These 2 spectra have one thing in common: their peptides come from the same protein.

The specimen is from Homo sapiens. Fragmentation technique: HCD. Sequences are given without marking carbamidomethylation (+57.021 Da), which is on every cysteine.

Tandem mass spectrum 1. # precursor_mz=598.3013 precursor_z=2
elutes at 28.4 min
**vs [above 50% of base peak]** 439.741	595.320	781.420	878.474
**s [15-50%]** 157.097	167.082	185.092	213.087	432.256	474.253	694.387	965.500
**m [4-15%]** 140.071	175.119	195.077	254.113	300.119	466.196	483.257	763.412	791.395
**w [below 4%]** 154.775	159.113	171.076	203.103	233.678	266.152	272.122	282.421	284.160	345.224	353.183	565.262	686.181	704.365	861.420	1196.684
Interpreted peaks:
- 175.119: y1
- 345.224: y3
- 432.256: y4
- 595.320: y5
- 694.387: y6
- 781.420: y7
- 878.474: y8
- 439.741: y8++
- 965.500: y9
- 483.257: y9++
- 763.412: y7-H2O
- 474.253: y9-H2O++
- 213.087: b2-H2O
- 300.119: b3-H2O
- 203.103: a2
- 157.097: int SP-CO
- 167.082: int SP-H2O
- 185.092: int SP
- 254.113: int SPS-H2O
- 266.152: int PSV-H2O
- 272.122: int SPS
- 284.160: int PSV
Candidate sequences:
* ETSPSVYSGIR: 99%

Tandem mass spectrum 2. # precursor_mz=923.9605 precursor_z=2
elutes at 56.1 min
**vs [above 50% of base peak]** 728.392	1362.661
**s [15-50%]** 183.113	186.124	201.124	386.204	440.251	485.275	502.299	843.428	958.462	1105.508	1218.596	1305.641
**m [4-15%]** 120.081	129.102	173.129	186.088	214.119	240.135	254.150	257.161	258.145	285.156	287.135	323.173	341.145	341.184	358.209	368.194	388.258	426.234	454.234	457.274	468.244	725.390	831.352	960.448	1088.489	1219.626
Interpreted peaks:
- 388.258: y3
- 502.299: y4
- 728.392: y6
- 843.428: y7
- 958.462: y8
- 1105.508: y9
- 1218.596: y10
- 1305.641: y11
- 1362.661: y12
- 201.124: b2
- 386.204: b4
- 485.275: b5
- 129.102: y1-H2O
- 257.161: y2-H2O
- 258.145: y2-NH3
- 1088.489: y9-NH3
- 183.113: b2-H2O
- 254.150: b3-H2O
- 368.194: b4-H2O
- 468.244: b5-NH3
- 725.390: b8-NH3
- 173.129: a2
- 358.209: a4
- 186.088: int AN
- 186.124: int NV-CO
- 214.119: int NV
- 285.156: int ANV
- 287.135: int TAN
- 341.145: int PEN
- 454.234: int PENL
- 120.081: immonium F
Candidate sequences:
* VTANVGSLFDDPENLQK: 99%

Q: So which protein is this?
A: Inositol polyphosphate-5-phosphatase A (INPP5A, Q14642).

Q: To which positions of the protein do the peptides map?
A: VTANVGSLFDDPENLQK (15-31), ETSPSVYSGIR (196-206).

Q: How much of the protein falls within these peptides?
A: Of the 412 residues in the protein, the peptides cover 28, or 7%.